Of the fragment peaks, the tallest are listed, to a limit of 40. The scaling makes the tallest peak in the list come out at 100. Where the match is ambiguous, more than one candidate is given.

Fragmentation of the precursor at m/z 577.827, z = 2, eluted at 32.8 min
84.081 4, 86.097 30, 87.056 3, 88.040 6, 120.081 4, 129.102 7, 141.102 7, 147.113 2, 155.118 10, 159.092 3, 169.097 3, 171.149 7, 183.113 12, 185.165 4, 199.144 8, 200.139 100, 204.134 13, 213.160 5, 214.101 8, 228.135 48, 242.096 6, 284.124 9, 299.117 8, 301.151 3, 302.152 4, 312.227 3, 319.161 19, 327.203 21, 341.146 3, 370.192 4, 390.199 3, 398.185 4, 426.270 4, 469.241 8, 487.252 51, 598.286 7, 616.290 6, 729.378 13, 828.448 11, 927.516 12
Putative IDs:
#1 NIVVLEPAN[Deamidated]GK	very strong, 99%
Molecular formula: C51H87N13O17
Monoisotopic mass: 1153.6343 Da
Matched intensity: 84%
Backbone bonds with an ion: 9 of 10
Observed mass: 1153.639 Da
Order not fixed by the main ion series: N1-I2
Ion assignments: 84.081 (K-NH3 immonium), 86.097 (L/I immonium), 87.056 (a1), 129.102 (y1-H2O), 141.102 (int. PA-CO), 147.113 (y1), 169.097 (int. PA), 171.149 (int. VV-CO), 185.165 (int. IV-CO), 199.144 (int. VV), 200.139 (a2), 204.134 (y2), 213.160 (int. IV), 228.135 (b2), 284.124 (int. PAN[Deamidated]), 301.151 (y3-H2O), 312.227 (int. IVV), 319.161 (y3), 327.203 (b3), 341.146 (int. PAN[Deamidated]G), 390.199 (y4), 426.270 (b4), 487.252 (y5), 598.286 (y6-H2O), 616.290 (y6), 729.378 (y7), 828.448 (y8), 927.516 (y9)

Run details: Cleavage enzyme: trypsin. Analysis was carried out on Q Exactive.